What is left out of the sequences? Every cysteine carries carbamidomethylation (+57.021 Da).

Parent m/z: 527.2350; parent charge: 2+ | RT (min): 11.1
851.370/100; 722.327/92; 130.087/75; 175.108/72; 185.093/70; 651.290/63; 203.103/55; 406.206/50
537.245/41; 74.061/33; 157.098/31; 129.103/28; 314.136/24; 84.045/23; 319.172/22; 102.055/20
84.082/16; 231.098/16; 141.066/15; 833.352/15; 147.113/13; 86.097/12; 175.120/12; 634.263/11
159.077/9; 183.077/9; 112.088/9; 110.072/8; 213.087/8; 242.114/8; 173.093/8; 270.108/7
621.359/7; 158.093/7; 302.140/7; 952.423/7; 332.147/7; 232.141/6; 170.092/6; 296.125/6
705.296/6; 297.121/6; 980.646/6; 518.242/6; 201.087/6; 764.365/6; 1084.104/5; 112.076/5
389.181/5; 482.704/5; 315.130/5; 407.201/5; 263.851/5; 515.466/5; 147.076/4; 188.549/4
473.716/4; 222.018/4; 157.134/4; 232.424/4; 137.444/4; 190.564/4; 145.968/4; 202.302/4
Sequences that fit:
- TTEANMSSGR (firm)
Modified residues: none
Cleavages seen: 9 of 9
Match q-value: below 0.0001
Order not fixed by the main ion series: none
Assigned peaks:
  74.061 a1
  84.045 imm(E-H2O)
  102.055 imm(E)
  112.088 imm(R-NH3)
  158.093 y1-NH3
  173.093 EA-CO internal
  175.108 a2
  175.120 y1
  183.077 EA-H2O internal
  185.093 b2-H2O
  201.087 EA internal
  203.103 b2
  213.087 TE-H2O internal
  231.098 TE internal
  232.141 y2
  297.121 EAN-H2O internal
  314.136 b3-H2O
  315.130 EAN internal
  319.172 y3
  332.147 b3
  389.181 y4-NH3
  406.206 y4
  537.245 y5
  634.263 y6-NH3
  651.290 y6
  705.296 y7-NH3
  722.327 y7
  833.352 y8-H2O
  851.370 y8
  952.423 y9

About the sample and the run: Origin (species): Fusarium graminearum. Sample conditions: extract: stress granule-enriched fraction. Digestion of the proteins employed trypsin. Spectra were acquired on Q Exactive.